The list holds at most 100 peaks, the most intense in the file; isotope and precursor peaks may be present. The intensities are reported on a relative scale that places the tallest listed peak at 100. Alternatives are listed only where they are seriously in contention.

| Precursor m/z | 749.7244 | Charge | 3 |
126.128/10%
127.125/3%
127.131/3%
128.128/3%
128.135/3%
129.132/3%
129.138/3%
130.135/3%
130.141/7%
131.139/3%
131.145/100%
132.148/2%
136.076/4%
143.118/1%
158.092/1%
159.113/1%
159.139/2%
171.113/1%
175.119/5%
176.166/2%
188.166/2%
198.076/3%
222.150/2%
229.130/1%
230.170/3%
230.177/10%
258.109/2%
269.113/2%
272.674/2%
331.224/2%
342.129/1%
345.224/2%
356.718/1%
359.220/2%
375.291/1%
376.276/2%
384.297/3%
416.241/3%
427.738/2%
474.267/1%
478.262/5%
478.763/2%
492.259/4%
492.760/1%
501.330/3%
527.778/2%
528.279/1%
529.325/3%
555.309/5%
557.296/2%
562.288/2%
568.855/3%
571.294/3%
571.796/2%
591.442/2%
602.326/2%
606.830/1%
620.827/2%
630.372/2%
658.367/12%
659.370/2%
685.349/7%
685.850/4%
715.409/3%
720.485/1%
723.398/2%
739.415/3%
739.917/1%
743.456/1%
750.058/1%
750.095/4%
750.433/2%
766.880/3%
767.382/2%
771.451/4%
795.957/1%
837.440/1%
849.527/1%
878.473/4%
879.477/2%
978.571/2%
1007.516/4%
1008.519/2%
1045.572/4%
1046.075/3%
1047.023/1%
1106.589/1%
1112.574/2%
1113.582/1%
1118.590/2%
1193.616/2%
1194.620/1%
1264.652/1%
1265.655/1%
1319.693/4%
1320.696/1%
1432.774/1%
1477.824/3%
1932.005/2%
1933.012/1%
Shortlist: {"(tmt)-GREPANEASVEYLQEVAR": "high, 99%"}
PTMs: a TMT 6/10/11-plex tag on the N-terminus
Theoretical neutral mass: 2246.1494 Da
Precursor mass error: +0.9 ppm
Intensity explained: 64%
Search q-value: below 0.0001
Protein match: E3 ubiquitin-protein ligase RNF213 (RNF213, Q63HN8)
Position in protein: 4214-4231
Taxon: Homo sapiens
Precursor neutral mass: 2246.151 Da
Labelled peaks: 126.128 tag reporter, 127.125 tag reporter, 127.131 tag reporter, 128.128 tag reporter, 128.135 tag reporter, 129.132 tag reporter, 129.138 tag reporter, 130.135 tag reporter, 130.141 tag reporter, 131.139 tag reporter, 131.145 tag reporter, 132.148 tag reporter 13C, 136.076 immonium Y, 158.092 y1-17, 175.119 y1, 222.150 b2^2, 229.130 y2-17, 230.170 intact tag, 345.224 y3, 427.738 b6^2, 474.267 y4, 492.259 b7^2, 492.760 b7^2 13C, 527.778 b8^2, 528.279 b8^2 13C, 555.309 b3-17, 562.288 b9-18^2, 571.294 b9^2, 571.796 b9^2 13C, 602.326 y5, 620.827 b10^2, 685.349 b11^2, 685.850 b11^2 13C, 715.409 y6, 723.398 b5-17, 766.880 b12^2, 767.382 b12^2 13C, 837.440 b6-17, 878.473 y7, 879.477 y7 13C, 1007.516 y8, 1008.519 y8 13C, 1106.589 y9, 1193.616 y10, 1194.620 y10 13C, 1264.652 y11, 1265.655 y11 13C

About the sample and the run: Species: Homo sapiens. The protease used was trypsin. Instrument used: Q Exactive HF. Fragmentation used: HCD.